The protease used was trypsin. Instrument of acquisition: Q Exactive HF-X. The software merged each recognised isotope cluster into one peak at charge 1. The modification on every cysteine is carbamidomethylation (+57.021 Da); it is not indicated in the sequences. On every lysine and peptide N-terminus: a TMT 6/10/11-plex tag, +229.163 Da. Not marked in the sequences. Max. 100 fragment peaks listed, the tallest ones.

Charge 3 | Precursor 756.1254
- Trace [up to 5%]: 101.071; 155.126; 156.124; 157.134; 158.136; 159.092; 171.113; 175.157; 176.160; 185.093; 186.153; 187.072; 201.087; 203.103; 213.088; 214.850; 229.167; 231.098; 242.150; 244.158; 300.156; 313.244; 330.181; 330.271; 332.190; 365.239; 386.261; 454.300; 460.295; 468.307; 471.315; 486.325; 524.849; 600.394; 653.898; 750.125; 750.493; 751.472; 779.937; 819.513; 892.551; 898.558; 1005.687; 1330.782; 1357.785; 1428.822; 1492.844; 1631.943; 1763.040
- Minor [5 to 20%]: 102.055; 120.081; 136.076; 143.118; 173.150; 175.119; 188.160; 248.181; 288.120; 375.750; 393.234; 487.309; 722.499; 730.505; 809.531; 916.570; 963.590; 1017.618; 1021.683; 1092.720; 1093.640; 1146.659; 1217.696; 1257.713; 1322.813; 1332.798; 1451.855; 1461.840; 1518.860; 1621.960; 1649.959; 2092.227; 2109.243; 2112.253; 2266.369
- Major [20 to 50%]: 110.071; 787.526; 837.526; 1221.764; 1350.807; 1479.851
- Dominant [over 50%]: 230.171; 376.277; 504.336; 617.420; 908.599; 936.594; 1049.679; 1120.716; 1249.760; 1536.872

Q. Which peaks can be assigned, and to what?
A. 376.277: y_1 +K | 504.336: y_2 +Q | 617.420: y_3 +L | 730.505: y_4 +I | 787.526: y_5 +G | 916.570: y_6 +E | 1017.618: y_7 +T | 1146.659: y_8 +E | 1217.696: y_9 +A | 1330.782: y_10 +L | 393.234: b_1 +Y | 750.493: b_2 +K | 375.750: b_2++ | 837.526: b_3 +S | 936.594: b_4 +V | 1049.679: b_5 +L | 1120.716: b_6 +A | 1249.760: b_7 +E | 1350.807: b_8 +T | 1479.851: b_9 +E | 1536.872: b_10 +G | 1649.959: b_11 +I | 1763.040: b_12 +L | 486.325: y_2-H2O | 487.309: y_2-NH3 | 244.158: y_2-NH3++ | 600.394: y_3-NH3 | 898.558: y_6-H2O | 819.513: b_3-H2O | 1332.798: b_8-H2O | 1461.840: b_9-H2O | 1518.860: b_10-H2O | 1631.943: b_11-H2O | 365.239: a_1 | 722.499: a_2 | 809.531: a_3 | 908.599: a_4 | 1021.683: a_5 | 1092.720: a_6 | 1221.764: a_7 | 1322.813: a_8 | 1451.855: a_9 | 1621.960: a_11 | 750.125: prec-H2O+++ | 2266.369: prec | 143.118: int GI-CO | 171.113: int GI | 187.072: int EG | 201.087: int AE | 203.103: int ET-CO | 213.088: int ET-H2O | 231.098: int ET | 242.150: int LQ | 288.120: int TEG | 300.156: int EGI | 101.071: Q immonium | 102.055: E immonium | 136.076: Y immonium | 230.171: tag ion

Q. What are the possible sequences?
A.
1. YKSVLAETEGILQK (confidence 99%)

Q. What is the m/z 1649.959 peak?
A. m/z 1649.959: b_11, the first 11 residues (YKSVLAETEGI), charge 1+.

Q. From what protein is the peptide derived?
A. Kinectin (KTN1, Q86UP2), residues 1139 to 1152.